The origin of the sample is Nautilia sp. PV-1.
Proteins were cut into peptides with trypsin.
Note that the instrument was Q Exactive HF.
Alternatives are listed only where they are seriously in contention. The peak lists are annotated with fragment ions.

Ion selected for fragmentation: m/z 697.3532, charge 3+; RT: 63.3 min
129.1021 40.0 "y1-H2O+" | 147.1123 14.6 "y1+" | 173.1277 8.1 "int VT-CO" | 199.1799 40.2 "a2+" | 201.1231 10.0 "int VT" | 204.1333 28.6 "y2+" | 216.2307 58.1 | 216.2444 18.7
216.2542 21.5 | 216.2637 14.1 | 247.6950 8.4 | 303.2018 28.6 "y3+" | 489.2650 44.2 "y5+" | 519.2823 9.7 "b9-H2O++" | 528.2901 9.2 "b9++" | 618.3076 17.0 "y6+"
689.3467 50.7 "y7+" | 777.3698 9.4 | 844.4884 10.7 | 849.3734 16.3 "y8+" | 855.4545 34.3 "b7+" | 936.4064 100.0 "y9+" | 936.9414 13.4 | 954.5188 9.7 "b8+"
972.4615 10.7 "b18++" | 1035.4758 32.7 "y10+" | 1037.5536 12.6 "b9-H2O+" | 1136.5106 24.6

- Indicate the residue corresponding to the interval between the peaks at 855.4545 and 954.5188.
  The residue matching the gap of 99.0643 is valine (V), residue mass 99.0684.

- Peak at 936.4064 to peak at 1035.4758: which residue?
  A residue mass of 99.0684, that of valine (V), matches the observed gap of 99.0694.

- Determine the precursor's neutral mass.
  With 1.00728 as the proton mass, (m/z − 1.00728) × 3 = 2089.038 Da.

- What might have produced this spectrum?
  ILKNEQEVTVSC(+57.02)AEGEVGK
Est. probability: 0.99

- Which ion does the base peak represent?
  That's y9+ at m/z 936.4064, in other words the last 9 residues (SCAEGEVGK), charge 1+.

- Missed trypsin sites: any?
  Number missed: 1, directly after K3.

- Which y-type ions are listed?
  y1, y2, y3, y5, y6, y7, y8, y9 and y10.

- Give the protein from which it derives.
  Phosphoenolpyruvate synthase (ppsA, B9L961, Nautilia profundicola), residues 450 to 468.